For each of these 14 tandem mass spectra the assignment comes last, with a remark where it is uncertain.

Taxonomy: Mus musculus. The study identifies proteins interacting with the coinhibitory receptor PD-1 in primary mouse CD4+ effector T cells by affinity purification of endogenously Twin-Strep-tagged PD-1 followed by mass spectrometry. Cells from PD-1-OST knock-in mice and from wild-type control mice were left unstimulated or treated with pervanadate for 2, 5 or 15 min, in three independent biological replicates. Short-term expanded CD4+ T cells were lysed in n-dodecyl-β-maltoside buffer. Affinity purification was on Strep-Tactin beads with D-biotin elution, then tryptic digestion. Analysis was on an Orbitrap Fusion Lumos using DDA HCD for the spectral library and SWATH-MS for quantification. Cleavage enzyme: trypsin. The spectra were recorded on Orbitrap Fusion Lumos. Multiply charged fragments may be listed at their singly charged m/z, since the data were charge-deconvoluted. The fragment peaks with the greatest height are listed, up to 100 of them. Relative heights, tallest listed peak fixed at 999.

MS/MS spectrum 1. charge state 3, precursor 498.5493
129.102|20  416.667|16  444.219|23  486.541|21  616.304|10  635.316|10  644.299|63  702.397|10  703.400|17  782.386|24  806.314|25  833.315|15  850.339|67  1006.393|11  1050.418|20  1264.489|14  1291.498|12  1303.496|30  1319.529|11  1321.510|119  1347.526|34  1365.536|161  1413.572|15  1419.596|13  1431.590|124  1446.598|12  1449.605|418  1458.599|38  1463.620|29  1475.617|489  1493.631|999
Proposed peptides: unknown

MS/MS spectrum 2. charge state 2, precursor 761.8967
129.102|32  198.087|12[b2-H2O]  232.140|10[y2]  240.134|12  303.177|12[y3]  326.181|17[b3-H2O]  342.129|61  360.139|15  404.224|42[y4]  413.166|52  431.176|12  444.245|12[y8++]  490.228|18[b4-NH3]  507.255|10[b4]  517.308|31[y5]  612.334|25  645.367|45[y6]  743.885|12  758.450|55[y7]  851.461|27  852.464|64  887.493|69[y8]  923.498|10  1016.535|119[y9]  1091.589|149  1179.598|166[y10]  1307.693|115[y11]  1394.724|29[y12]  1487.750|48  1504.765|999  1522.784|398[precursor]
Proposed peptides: {"QSKYEELQITAGR": 0.99}
Modifications: none
Molecular formula: C65H107N19O23

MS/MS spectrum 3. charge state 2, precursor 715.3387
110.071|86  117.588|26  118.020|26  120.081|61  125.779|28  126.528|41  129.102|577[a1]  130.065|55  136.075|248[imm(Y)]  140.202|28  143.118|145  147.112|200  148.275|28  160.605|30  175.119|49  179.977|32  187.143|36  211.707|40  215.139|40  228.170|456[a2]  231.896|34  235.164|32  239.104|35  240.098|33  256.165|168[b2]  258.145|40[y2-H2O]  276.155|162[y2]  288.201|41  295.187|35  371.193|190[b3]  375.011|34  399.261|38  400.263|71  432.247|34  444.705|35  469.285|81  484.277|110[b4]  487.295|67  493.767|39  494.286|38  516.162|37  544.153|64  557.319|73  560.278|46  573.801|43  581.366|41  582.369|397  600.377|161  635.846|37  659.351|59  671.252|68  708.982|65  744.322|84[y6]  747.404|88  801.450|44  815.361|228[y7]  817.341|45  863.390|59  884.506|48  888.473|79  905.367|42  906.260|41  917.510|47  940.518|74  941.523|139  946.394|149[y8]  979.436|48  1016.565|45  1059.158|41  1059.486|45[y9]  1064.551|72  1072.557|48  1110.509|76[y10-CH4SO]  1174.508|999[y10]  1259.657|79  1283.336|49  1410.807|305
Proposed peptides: {"(cam)-VVDLMAYM(ox)ASKE": 0.50}

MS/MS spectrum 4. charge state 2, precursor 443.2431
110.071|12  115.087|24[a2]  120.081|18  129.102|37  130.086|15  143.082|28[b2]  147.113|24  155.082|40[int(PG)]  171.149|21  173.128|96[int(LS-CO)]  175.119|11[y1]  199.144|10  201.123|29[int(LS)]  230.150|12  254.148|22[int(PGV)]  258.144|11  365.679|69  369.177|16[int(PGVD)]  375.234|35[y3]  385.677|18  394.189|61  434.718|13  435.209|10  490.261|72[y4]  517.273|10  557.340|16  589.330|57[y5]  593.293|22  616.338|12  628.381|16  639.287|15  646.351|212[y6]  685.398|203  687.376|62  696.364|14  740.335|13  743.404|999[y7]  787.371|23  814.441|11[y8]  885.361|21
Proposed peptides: {"AAPGVDLSR": 0.99}
Modifications: none
Molecular formula: C37H64N12O13

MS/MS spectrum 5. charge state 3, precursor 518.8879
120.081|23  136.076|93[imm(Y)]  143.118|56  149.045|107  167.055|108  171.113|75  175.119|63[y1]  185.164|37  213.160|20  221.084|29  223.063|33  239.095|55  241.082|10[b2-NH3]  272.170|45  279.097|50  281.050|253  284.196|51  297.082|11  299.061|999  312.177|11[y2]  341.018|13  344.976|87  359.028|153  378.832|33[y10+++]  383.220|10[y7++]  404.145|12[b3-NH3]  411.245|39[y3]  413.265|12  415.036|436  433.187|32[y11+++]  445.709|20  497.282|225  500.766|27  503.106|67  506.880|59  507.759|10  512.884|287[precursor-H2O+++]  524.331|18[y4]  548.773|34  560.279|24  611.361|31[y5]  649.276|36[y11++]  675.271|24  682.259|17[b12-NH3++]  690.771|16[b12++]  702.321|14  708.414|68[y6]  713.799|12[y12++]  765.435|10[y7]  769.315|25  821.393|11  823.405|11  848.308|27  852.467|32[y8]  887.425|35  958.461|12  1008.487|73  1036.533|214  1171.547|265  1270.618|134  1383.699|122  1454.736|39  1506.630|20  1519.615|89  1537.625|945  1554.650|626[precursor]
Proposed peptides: {"QEYDESGPSIVHR with a calcium ion in place of two protons (+37.947 Da); the site is not settled": 0.40}

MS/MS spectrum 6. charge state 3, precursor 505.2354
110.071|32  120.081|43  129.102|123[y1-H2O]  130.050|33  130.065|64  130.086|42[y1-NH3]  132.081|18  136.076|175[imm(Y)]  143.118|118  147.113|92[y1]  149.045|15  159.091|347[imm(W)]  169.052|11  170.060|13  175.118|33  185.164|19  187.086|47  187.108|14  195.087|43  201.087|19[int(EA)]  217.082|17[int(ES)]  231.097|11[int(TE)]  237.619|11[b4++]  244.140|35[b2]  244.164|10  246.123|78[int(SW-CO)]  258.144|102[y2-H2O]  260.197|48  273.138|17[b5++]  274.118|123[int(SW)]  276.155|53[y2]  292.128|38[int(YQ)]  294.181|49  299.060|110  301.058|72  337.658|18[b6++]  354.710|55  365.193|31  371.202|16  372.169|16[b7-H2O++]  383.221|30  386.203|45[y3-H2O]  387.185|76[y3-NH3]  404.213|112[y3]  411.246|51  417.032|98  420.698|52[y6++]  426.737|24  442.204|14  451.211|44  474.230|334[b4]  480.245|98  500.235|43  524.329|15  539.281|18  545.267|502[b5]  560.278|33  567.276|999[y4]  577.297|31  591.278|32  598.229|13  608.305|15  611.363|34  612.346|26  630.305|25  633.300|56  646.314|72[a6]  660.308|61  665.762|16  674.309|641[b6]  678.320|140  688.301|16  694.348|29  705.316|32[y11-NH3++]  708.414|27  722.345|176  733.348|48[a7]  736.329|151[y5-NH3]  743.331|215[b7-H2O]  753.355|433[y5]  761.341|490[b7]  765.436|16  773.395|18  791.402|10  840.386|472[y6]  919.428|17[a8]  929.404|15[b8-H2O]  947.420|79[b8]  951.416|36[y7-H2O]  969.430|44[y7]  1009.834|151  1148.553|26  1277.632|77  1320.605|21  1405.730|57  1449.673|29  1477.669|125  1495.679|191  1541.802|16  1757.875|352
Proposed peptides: {"SRTEAESWYQT(fo)K": 0.90}
Modifications: formylation on T11
Molecular formula: C65H96N18O24

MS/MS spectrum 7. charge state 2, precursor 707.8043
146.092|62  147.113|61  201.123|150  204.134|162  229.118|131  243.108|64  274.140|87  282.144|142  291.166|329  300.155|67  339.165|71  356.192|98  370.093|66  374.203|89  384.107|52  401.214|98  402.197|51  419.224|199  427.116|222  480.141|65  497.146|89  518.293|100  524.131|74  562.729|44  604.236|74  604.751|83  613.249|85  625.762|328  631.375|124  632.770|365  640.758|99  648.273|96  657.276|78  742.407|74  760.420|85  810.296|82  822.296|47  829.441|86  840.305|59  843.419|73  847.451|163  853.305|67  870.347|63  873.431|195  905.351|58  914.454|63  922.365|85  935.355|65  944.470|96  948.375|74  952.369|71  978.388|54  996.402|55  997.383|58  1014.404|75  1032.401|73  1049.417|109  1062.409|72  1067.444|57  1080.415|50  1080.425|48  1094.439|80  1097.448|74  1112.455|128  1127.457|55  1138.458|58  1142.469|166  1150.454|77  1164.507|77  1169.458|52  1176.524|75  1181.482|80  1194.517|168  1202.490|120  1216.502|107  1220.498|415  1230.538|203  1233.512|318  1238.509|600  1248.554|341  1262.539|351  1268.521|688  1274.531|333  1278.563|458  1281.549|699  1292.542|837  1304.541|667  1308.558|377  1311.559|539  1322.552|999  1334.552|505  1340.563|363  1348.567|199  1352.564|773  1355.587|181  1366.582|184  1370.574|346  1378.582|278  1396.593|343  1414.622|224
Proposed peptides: no confident match

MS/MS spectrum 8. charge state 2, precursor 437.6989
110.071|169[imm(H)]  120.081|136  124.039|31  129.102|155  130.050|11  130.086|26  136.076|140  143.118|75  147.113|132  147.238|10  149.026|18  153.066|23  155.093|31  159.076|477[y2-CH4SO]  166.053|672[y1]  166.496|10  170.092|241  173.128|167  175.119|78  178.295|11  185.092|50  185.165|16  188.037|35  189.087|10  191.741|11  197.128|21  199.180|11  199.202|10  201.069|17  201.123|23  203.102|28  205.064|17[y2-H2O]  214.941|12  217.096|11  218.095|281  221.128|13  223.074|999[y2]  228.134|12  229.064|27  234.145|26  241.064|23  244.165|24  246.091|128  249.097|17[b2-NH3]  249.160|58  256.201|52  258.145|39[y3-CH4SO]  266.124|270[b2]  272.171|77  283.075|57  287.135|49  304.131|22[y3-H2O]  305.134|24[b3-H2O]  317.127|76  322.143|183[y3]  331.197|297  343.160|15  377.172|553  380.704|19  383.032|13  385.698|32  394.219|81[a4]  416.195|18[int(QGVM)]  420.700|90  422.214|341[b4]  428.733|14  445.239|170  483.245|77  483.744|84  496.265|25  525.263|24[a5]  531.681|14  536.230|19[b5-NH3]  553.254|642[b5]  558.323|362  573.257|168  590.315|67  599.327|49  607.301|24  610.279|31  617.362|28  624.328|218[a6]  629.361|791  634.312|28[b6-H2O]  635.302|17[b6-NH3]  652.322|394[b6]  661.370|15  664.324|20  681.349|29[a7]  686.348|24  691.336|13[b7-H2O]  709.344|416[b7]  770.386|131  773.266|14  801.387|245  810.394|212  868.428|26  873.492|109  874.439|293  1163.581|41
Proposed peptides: {"HQGVMVGM(ox)": 0.99}
Modifications: oxidation on M8
Molecular formula: C35H59N11O11S2

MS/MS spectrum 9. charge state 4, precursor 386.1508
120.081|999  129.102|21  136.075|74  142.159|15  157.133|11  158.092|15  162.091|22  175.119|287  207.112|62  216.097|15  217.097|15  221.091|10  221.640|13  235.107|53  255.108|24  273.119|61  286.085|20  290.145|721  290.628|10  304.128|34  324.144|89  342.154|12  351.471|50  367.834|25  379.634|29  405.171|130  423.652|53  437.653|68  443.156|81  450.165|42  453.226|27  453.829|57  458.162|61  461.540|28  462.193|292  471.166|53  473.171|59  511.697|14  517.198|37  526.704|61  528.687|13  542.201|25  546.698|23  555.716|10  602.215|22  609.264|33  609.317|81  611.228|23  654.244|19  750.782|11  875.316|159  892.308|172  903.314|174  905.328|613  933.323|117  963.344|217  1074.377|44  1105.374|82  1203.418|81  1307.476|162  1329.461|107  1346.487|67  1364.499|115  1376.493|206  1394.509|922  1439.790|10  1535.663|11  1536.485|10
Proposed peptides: unassigned

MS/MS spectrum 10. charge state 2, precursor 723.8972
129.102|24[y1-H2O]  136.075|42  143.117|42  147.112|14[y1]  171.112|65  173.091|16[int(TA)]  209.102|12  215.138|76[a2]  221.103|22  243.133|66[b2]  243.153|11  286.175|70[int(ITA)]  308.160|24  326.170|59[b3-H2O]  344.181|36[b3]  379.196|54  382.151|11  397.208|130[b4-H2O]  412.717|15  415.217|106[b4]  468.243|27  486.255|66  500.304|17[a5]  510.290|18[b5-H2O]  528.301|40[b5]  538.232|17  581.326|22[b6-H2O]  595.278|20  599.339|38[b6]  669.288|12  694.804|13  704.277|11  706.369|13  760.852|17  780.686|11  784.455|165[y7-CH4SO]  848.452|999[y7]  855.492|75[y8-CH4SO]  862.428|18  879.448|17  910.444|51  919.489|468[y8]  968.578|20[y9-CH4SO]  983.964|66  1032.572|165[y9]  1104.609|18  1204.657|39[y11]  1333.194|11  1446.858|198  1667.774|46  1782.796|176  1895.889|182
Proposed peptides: {"EITALAPS(fo)TM(ox)KIK": 0.35, "EITALAPST(fo)M(ox)KIK": 0.25, "EITALAPSTM(ox)K(fo)IK": 0.25}

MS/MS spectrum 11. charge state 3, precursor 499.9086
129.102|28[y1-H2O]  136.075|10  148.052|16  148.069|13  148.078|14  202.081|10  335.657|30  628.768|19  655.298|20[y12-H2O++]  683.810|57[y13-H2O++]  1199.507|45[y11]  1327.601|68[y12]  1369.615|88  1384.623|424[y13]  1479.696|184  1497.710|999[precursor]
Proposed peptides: {"LGKDAVEDLESVGK, carrying a calcium ion in place of two protons (+37.947 Da) at an undetermined site": 0.40}

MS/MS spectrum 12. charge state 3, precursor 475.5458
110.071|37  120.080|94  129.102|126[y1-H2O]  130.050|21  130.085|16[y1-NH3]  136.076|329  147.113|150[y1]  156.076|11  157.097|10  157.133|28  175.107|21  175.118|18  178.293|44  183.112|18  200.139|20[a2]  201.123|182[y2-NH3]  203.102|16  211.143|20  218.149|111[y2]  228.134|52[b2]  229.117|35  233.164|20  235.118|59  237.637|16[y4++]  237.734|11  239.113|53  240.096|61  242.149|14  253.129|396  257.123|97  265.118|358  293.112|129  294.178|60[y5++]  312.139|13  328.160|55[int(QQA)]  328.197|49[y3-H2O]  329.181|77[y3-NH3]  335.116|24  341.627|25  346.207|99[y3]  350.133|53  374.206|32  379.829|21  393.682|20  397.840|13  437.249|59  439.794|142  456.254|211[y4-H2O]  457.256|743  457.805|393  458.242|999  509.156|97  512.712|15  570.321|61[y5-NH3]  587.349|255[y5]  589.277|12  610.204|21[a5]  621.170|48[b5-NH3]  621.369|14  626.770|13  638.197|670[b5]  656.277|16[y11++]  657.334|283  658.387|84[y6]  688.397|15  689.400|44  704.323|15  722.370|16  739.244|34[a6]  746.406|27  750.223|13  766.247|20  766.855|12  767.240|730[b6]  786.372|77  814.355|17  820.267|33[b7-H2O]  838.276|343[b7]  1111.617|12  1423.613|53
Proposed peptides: {"LNDLEEALQQAK with an iron(III) ion in place of three protons (+52.911 Da) (unlocalised)": 0.90}

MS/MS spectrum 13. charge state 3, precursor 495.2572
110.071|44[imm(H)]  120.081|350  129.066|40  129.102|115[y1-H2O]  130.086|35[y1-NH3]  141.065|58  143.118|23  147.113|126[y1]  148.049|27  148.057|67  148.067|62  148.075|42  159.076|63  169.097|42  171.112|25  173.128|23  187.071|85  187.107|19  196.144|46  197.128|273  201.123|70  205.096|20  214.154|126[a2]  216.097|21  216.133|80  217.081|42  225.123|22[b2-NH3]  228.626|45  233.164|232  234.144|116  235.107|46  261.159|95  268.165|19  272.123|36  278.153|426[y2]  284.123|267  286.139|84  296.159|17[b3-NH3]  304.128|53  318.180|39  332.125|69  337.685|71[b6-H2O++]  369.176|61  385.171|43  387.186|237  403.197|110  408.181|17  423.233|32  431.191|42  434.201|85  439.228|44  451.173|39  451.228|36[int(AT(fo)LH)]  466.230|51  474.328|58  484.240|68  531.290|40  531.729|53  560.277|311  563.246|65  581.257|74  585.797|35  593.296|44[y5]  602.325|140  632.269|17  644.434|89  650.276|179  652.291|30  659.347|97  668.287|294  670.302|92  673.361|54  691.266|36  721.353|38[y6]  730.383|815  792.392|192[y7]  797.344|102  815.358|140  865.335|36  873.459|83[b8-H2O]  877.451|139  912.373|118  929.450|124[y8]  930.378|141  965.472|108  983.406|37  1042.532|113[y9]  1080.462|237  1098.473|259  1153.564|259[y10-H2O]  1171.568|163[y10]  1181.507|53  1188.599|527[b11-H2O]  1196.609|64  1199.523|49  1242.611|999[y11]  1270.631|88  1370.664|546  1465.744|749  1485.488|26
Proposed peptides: {"QIAT(fo)LHAQVTDMK": 0.90}
Modifications: formylation on T4
Molecular formula: C63H106N18O21S

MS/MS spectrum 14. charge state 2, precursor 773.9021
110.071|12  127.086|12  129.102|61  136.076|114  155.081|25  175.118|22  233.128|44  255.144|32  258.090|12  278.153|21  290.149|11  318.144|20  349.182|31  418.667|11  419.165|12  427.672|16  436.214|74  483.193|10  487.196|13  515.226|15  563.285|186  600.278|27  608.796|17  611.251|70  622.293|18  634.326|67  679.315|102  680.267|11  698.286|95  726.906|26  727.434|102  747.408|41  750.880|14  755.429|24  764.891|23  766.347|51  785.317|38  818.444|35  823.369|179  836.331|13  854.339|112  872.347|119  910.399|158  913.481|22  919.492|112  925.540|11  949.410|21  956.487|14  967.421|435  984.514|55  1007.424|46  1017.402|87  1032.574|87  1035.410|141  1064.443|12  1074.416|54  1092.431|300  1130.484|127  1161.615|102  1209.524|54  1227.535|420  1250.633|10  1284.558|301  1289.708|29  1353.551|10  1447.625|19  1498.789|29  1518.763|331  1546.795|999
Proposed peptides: not identified